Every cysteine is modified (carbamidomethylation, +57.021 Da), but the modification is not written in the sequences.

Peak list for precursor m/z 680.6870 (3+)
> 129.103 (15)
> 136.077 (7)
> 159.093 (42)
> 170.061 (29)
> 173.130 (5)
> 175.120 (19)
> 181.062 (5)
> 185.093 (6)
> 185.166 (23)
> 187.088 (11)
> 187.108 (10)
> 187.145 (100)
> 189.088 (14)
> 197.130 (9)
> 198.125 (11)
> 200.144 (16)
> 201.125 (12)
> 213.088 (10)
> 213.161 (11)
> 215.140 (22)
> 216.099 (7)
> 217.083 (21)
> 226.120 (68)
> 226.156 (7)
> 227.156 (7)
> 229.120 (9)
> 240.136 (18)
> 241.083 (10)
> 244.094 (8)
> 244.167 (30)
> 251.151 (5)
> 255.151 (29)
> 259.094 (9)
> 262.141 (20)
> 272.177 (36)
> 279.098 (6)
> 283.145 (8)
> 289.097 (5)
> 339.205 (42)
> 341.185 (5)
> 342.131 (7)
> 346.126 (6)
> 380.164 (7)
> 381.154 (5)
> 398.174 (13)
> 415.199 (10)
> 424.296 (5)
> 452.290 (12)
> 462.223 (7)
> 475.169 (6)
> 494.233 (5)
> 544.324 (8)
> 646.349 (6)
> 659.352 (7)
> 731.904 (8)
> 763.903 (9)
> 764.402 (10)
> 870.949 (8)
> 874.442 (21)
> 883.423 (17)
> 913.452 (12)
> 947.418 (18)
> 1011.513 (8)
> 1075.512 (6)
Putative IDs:
  WLDVPQLIKPDEM(+15.99)TNPK [0.90]
Formula: C92H146N22O28S
Calculated monoisotopic mass: 2039.0398 Da
Precursor error: -0.3 ppm
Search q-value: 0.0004
Observed mass: 2039.039 Da
Explained peaks:
| m/z | ion |
|---|---|
| 129.103 | y1-H2O |
| 159.093 | Imm-W |
| 226.156 | y2-H2O |
| 244.167 | y2 |
| 272.177 | a2 |
| 341.185 | y3-NH3 |
| 415.199 | b3 |
| 731.904 | y13-CH4SO^2+ |
| 763.903 | y13^2+ |
| 764.402 | y13^2+ isotope |
| 870.949 | y15^2+ |
| 883.423 | y8-CH4SO |
| 947.418 | y8 |
| 1011.513 | y9-CH4SO |
| 1075.512 | y9 |

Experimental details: Organism of origin: Mytilus galloprovincialis. Digestive gland homogenised in RIPA buffer; 100 µg protein digested by FASP with trypsin, STAGE-tip cleanup; nano RSLC separation, positive ESI on Orbitrap Velos Pro, data-dependent top-10 CID, label-free. Cleavage enzyme: trypsin. Data acquired on LTQ Orbitrap Velos.